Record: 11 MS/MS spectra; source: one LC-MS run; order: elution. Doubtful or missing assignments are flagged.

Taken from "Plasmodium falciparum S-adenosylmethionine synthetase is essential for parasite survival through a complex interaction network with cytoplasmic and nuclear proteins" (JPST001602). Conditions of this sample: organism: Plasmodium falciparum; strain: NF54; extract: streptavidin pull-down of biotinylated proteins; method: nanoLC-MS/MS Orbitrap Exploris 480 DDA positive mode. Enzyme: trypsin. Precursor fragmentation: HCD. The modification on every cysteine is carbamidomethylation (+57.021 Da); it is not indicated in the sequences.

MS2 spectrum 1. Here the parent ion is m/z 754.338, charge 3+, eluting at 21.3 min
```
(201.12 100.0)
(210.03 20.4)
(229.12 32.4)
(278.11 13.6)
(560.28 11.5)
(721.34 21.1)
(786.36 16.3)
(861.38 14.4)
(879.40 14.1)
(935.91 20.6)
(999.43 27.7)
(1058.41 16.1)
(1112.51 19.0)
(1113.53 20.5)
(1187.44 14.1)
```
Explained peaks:
* 999.43 = y8
* 1112.51 = y9 +I
* 721.34 = y12(2+) +NNT
* 229.12 = b2 +DI
* 861.38 = b15(2+)
* 201.12 = a2
* 278.11 = int YN
ID: DIYNNAENNTIDESKDYSR
Match probability: 90%
Calculated monoisotopic mass: 2259.9880 Da

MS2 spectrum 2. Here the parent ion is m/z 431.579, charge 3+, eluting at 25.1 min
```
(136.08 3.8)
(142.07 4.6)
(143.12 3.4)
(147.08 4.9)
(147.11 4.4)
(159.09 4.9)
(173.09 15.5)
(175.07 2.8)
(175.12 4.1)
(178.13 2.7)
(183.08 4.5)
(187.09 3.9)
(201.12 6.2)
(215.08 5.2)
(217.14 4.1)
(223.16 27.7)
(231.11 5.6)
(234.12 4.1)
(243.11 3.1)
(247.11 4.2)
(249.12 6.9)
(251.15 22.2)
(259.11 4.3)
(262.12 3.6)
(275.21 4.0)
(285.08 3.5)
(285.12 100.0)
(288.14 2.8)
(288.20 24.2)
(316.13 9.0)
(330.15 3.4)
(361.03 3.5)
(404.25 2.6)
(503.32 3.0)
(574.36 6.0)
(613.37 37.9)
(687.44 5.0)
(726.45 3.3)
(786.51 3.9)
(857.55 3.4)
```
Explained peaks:
* 147.11 = y1 +K
* 275.21 = y2 +K
* 404.25 = y3 +E
* 503.32 = y4 +V
* 574.36 = y5 +A
* 687.44 = y6 +L
* 786.51 = y7 +V
* 857.55 = y8 +A
* 175.07 = b2 +SS
* 147.08 = a2
ID: SSNFAVLAVEKK
Match probability: 90%
Calculated monoisotopic mass: 1291.7136 Da

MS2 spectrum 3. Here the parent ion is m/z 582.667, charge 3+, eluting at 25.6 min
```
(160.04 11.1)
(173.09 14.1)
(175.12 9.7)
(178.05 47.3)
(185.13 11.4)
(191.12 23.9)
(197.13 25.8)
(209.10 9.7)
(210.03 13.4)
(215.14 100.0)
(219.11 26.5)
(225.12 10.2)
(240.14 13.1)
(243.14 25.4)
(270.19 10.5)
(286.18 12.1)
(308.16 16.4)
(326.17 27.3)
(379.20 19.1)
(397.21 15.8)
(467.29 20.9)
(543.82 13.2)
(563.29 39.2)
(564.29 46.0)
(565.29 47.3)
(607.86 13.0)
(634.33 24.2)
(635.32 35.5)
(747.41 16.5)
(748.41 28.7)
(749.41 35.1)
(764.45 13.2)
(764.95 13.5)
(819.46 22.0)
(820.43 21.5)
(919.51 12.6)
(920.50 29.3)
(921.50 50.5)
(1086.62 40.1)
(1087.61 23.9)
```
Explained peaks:
* 175.12 = y1 +R
* 1086.62 = y9
* 543.82 = y9(2+)
* 607.86 = y10(2+) +K
* 764.45 = y13(2+) +ALE
* 219.11 = b2 +FA
* 191.12 = a2
* 764.95 = y13(2+) 13C
ID: FAALEKPTTLELKER
Match probability: 90%
Calculated monoisotopic mass: 1744.9723 Da
Looks chimeric with: EITALAPSTMK (2+), giving b2 243.14, y3 379.20, y5 563.29, y6 634.33, y7 747.41

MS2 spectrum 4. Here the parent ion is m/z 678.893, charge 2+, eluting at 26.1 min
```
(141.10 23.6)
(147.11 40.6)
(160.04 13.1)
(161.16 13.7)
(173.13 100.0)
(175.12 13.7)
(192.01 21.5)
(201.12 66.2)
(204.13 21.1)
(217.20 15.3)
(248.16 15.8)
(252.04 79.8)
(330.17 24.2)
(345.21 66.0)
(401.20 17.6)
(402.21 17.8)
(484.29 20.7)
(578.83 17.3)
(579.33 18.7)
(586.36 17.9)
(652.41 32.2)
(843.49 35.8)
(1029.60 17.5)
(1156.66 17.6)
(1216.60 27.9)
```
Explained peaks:
* 147.11 = y1 +K
* 248.16 = y2 +T
* 345.21 = y3 +P
* 586.36 = y5 +LQ
* 843.49 = y7 +KE
* 1156.66 = y10 +EAL
* 578.83 = y10(2+)
* 201.12 = b2 +SL
* 330.17 = b3 +E
* 401.20 = b4 +A
* 173.13 = a2
* 579.33 = y10(2+) 13C
ID: SLEALKELQPTK
Match probability: 99%
Calculated monoisotopic mass: 1355.7660 Da

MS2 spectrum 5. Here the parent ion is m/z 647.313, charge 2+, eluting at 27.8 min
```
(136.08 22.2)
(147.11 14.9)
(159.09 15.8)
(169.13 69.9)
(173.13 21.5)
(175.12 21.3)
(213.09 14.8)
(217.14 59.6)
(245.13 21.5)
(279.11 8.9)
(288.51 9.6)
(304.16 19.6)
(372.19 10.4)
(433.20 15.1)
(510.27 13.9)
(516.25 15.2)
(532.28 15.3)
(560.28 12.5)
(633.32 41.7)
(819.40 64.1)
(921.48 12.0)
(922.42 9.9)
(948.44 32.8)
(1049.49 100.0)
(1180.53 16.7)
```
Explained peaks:
* 175.12 = y1 +R
* 304.16 = y2 +E
* 433.20 = y3 +E
* 532.28 = y4 +V
* 633.32 = y5 +T
* 819.40 = y6 +W
* 948.44 = y7 +E
* 1049.49 = y8 +T
* 1180.53 = y9 +M
* 245.13 = b2 +LM
* 516.25 = y8-18(2+)
* 217.14 = a2
* 159.09 = Imm-W
ID: LMTEWTVEER
Match probability: 99%
Calculated monoisotopic mass: 1292.6071 Da

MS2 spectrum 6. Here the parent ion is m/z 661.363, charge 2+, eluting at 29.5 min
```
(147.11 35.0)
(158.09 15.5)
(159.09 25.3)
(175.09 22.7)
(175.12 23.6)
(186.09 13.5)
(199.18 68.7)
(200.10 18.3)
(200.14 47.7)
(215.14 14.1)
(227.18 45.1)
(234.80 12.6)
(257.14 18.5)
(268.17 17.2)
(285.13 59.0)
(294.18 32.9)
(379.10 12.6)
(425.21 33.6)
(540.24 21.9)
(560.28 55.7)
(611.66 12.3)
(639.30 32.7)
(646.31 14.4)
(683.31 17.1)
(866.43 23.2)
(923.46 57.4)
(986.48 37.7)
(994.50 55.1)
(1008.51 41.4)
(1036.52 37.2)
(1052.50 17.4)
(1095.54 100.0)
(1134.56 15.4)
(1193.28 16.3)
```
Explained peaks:
* 175.12 = y1 +R
* 425.21 = y3 +SY
* 540.24 = y4 +D
* 866.43 = y7 +NLV
* 923.46 = y8 +G
* 994.50 = y9 +A
* 1095.54 = y10 +T
* 227.18 = b2 +IL
* 158.09 = y1-17
* 199.18 = a2
ID: ILTAGNLVDSYR
Match probability: 99%
Calculated monoisotopic mass: 1320.7038 Da

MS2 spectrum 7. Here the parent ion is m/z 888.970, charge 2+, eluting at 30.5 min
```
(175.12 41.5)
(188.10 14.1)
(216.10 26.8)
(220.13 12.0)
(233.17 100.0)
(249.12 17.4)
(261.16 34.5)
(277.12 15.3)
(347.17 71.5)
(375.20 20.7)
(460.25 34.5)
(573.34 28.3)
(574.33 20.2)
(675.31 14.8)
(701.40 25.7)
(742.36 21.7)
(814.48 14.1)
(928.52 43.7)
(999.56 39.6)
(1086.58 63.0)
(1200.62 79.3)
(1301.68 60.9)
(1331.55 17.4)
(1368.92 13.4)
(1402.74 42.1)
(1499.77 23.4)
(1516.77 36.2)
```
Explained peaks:
* 175.12 = y1 +R
* 347.17 = y3 +GD
* 460.25 = y4 +I
* 573.34 = y5 +L
* 701.40 = y6 +Q
* 814.48 = y7 +L
* 928.52 = y8 +N
* 999.56 = y9 +A
* 1086.58 = y10 +S
* 1200.62 = y11 +N
* 1301.68 = y12 +T
* 1402.74 = y13 +T
* 1516.77 = y14 +N
* 261.16 = b2 +FI
* 375.20 = b3 +N
* 233.17 = a2
* 188.10 = int NT-28
* 216.10 = int NT
ID: FINTTNSANLQLIGDR
Match probability: 99%
Calculated monoisotopic mass: 1775.9166 Da

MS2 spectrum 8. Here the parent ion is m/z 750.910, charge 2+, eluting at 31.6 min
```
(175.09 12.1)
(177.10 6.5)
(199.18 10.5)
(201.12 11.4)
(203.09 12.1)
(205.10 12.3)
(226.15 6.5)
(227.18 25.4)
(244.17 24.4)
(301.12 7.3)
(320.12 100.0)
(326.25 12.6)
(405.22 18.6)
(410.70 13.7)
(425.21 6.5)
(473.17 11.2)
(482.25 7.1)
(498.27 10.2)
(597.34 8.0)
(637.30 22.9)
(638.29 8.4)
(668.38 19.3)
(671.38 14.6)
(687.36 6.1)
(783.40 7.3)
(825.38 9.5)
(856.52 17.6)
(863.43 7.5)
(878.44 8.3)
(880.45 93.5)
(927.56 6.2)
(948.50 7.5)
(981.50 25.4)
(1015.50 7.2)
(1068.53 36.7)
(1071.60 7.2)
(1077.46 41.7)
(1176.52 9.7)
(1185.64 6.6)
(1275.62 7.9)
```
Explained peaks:
* 856.52 = y8
* 927.56 = y9 +A
* 1071.60 = y11 +GS
* 1185.64 = y12 +N
* 203.09 = b2 +AM
* 175.09 = a2
ID: AMLNGSAPISVDVVK
Match probability: 90%
Calculated monoisotopic mass: 1499.8018 Da

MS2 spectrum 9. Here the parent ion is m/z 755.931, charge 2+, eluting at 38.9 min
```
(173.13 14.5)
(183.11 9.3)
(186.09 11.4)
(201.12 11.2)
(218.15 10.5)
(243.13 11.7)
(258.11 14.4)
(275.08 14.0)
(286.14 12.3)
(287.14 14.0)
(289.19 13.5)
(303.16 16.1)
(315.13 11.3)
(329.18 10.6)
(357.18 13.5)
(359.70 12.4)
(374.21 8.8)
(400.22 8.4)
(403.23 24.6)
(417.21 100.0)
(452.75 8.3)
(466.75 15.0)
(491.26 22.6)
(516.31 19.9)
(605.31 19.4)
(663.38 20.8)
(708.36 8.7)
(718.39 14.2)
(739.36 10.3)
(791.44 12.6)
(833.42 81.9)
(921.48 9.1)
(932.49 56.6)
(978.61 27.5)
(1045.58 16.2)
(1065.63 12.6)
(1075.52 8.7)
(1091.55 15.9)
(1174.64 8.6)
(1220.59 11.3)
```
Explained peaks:
* 978.61 = y8
* 1065.63 = y9 +S
* 201.12 = b2 +LS
* 183.11 = b2-18
* 173.13 = a2
ID: LSSGTSPYILFVVK
Match probability: 60%
Alternatives: none of these (40%)

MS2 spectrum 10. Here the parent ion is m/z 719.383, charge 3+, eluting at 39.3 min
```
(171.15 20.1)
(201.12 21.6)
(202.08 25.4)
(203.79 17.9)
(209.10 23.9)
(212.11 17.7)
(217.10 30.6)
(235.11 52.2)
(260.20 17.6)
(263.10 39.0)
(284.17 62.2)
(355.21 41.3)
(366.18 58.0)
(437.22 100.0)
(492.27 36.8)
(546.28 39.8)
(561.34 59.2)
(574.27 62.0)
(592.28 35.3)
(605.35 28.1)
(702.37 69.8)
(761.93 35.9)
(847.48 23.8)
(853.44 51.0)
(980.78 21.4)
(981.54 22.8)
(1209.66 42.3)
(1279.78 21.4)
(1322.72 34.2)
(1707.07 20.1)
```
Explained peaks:
* 260.20 = y2 +IK
* 561.34 = y5 +PGF
* 853.44 = y7 +YE
* 981.54 = y8 +K
* 1209.66 = y10 +DI
* 1322.72 = y11 +L
* 761.93 = y13(2+) +SL
* 263.10 = b2 +FD
* 235.11 = a2
ID: FDNSGISLLDIKYEPGFIK
Match probability: 90%
Calculated monoisotopic mass: 2155.1201 Da

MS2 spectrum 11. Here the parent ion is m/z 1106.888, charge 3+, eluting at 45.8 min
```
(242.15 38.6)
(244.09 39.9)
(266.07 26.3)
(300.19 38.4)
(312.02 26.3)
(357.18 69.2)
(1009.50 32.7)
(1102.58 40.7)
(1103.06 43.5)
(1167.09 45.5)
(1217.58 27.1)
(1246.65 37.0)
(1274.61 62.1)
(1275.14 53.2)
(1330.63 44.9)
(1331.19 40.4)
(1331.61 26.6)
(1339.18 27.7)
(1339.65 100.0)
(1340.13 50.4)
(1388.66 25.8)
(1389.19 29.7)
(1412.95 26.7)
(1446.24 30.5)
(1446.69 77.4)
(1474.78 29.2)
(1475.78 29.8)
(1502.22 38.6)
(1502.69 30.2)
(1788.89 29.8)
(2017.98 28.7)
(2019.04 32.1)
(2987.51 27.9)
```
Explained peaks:
* 1246.65 = y11
* 1474.78 = y13 +EV
* 2017.98 = y18
* 1009.50 = y18(2+)
* 1102.58 = y20(2+) +SV
* 1167.09 = y21(2+) +E
* 1274.61 = y23(2+) +NT
* 1339.18 = y24(2+) +E
* 1388.66 = y25(2+) +V
* 300.19 = b3 +SVI
* 1330.63 = y24-17(2+)
* 357.18 = int IQD
* 1475.78 = y13 13C
ID: SVIQDVENTESVTEEIAEVDKSVIEEAVEK
Match probability: 90%
Calculated monoisotopic mass: 3317.6250 Da